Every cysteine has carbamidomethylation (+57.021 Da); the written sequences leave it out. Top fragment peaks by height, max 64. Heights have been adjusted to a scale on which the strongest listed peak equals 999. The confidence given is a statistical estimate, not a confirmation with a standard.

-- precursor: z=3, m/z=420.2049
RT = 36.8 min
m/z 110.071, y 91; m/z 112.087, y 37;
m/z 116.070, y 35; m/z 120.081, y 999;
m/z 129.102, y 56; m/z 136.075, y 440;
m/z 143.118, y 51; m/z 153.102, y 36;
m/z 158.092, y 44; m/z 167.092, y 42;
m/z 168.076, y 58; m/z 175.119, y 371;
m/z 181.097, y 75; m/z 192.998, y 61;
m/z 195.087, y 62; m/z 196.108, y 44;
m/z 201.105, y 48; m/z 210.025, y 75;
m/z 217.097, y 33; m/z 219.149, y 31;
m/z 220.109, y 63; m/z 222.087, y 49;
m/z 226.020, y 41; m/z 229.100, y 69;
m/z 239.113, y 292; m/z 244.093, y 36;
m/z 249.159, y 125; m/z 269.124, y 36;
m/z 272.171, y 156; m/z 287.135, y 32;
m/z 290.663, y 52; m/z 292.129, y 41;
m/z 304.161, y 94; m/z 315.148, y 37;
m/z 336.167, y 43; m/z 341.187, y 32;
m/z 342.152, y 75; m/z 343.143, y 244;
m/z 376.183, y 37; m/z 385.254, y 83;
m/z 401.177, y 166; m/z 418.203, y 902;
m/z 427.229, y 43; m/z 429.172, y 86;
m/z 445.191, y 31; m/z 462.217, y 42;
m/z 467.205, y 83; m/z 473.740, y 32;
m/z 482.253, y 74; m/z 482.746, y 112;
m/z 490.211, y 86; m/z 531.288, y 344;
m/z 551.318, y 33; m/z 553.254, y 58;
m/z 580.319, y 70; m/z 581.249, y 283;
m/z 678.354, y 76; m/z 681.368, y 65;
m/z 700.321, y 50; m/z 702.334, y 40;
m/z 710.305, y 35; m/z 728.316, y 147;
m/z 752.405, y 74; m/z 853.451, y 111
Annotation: 175.119 (y1 +R) | 304.161 (y2 +E) | 418.203 (y3 +N) | 531.288 (y4 +L) | 678.354 (y5 +F) | 239.113 (b2 +TH) | 336.167 (b3 +P) | 467.205 (b4 +M) | 581.249 (b5 +N) | 728.316 (b6 +F) | 158.092 (y1-NH3) | 287.135 (y2-NH3) | 401.177 (y3-NH3) | 710.305 (b6-H2O) | 553.254 (a5) | 700.321 (a6) | 201.105 (internal PM-CO) | 229.100 (internal PM) | 244.093 (internal NE) | 343.143 (internal PMN) | 490.211 (internal PMNF) | 110.071 (immonium H) | 112.087 (immonium R-NH3) | 120.081 (immonium F)
Best match: THPMNFLNER (99%)
Formula: C54H83N17O16S; Monoisotopic mass: 1257.5924 Da; Mass error: +0.3 ppm; Observed mass: 1257.593 Da

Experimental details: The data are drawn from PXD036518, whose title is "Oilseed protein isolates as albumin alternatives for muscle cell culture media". Digestion protease: trypsin. Acquisition details: instrument Orbitrap Exploris 480, fragmentation HCD.